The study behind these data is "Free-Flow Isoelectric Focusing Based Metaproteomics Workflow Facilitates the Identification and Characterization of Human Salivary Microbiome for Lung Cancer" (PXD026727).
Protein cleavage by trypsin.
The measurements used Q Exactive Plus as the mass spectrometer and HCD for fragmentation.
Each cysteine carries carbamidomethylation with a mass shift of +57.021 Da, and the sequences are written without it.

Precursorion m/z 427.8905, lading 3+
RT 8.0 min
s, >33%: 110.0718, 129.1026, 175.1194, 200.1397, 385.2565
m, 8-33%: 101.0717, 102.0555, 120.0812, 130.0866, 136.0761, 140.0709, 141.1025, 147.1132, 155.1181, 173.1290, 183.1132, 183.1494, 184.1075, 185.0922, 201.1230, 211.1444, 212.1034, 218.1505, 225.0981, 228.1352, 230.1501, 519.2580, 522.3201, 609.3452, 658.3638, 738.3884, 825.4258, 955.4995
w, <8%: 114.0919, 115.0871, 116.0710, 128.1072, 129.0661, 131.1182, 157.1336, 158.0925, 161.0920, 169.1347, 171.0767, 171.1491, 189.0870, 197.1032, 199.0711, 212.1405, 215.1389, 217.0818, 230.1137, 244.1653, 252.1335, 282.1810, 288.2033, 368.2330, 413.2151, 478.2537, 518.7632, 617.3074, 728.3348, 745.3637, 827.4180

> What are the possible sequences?
NIQTSESHPLR, 99%

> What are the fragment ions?
175.12 → y1+
288.20 → y2+
385.26 → y3+
522.32 → y4+
609.35 → y5+
738.39 → y6+
825.43 → y7+
413.22 → y7++
228.14 → b2+
158.09 → y1-NH3+
368.23 → y3-NH3+
518.76 → y9-H2O++
519.26 → y9-NH3++
200.14 → a2+
101.07 → imm Q
102.06 → imm E
110.07 → imm H

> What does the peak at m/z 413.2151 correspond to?
m/z 413.2151, ion y7++, the last 7 residues (SESHPLR), charge 2+.

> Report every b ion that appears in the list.
b2.